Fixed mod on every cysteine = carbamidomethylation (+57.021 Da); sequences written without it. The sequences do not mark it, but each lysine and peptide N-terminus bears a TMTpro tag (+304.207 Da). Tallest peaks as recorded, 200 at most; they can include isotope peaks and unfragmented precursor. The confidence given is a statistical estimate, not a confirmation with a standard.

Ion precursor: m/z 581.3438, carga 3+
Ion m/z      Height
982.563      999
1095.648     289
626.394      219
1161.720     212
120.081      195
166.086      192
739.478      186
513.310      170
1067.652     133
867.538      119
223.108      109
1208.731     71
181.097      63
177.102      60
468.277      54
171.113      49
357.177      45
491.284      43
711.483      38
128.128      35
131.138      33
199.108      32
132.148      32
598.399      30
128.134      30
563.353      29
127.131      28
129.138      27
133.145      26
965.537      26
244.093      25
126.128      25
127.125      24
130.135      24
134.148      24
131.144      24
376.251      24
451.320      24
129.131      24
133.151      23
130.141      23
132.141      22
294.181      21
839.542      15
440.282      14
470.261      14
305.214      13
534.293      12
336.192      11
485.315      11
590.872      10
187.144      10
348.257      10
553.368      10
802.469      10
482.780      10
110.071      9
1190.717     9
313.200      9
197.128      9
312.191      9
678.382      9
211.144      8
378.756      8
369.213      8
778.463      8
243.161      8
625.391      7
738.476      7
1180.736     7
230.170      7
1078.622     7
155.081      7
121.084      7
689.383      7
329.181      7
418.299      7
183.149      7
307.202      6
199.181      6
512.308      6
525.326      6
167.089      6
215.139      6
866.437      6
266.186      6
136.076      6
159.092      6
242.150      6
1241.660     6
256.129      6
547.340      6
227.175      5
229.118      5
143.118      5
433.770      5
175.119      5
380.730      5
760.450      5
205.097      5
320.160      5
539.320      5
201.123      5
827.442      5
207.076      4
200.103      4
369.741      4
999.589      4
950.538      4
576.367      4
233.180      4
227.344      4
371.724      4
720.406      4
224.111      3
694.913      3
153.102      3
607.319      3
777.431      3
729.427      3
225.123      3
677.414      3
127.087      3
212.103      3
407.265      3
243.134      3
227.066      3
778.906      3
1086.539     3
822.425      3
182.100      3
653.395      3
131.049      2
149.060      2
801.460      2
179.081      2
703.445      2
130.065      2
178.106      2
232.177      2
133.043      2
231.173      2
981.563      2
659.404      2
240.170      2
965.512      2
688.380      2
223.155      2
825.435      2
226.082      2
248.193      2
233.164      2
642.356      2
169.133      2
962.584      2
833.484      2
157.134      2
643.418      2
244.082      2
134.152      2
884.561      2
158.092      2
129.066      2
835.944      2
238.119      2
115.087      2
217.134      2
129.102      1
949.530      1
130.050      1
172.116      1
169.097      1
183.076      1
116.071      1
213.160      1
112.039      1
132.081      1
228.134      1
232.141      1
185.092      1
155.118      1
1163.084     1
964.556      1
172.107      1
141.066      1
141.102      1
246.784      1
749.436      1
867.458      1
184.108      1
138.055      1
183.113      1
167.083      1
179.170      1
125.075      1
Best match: AHLIQDLLPTLGF
ID confidence: 99%
PTMs: only the fixed ones
Monoisotopic mass: 1741.0099 Da
Explained intensity: 82%
Cleavages seen: 12 of 12
Organism: Rattus norvegicus
Observed mass: 1741.010 Da
Residues whose order the peaks leave open: none
Ions assigned:
b6 982.563
b7 1095.648
b3 626.394
F immonium 120.081
y1 166.086
b4 739.478
b2 513.310
a7 1067.652
b5 867.538
y2 223.108
b8 1208.731
internal PT-H2O 181.097
internal LG 171.113
internal IQD 357.177
a4 711.483
tag reporter 128.128
tag reporter 131.138
internal PT 199.108
tag reporter 132.148
a3 598.399
tag reporter 128.134
tag reporter 127.131
tag reporter 129.138
tag reporter 133.145
b6-NH3 965.537
internal QD 244.093
tag reporter 126.128
tag reporter 127.125
tag reporter 130.135
tag reporter 134.148
tag reporter 131.144
b1 376.251
tag reporter 129.131
tag reporter 133.151
tag reporter 130.141
tag reporter 132.141
internal LPT-H2O 294.181
a5 839.542
internal LIQD 470.261
intact tag 305.214
y5 534.293
y3 336.192
a2 485.315
internal TL-CO 187.144
a1 348.257
b6-H2O++ 482.780
H immonium 110.071
b8-H2O 1190.717
internal TL-H2O 197.128
internal LPT 312.191
internal LP 211.144
internal PTLG 369.213
a8 1180.736
b7-NH3 1078.622
F immonium 13C 121.084
internal LP-CO 183.149
internal LI-CO 199.181
y1 13C 167.089
internal TL 215.139
internal IQ 242.150
internal LI 227.175
internal DL 229.118
internal LG-CO 143.118
y2-H2O 205.097
b7-H2O++ 539.320
internal DL-CO 201.123
y2 13C 224.111
b10-H2O++ 694.913
internal PT-H2O 13C 182.100
b9++ 653.395
tag reporter 134.152
internal LG 13C 172.116
b6-H2O 964.556

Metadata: Sample from Rattus norvegicus. Recorded for this sample: material: hippocampus; time: young adult (8 weeks old at start); tmt mix: ethanol gavage and water gavage rats; fraction: 18. Digestion: trypsin. The instrument used was Q Exactive HF.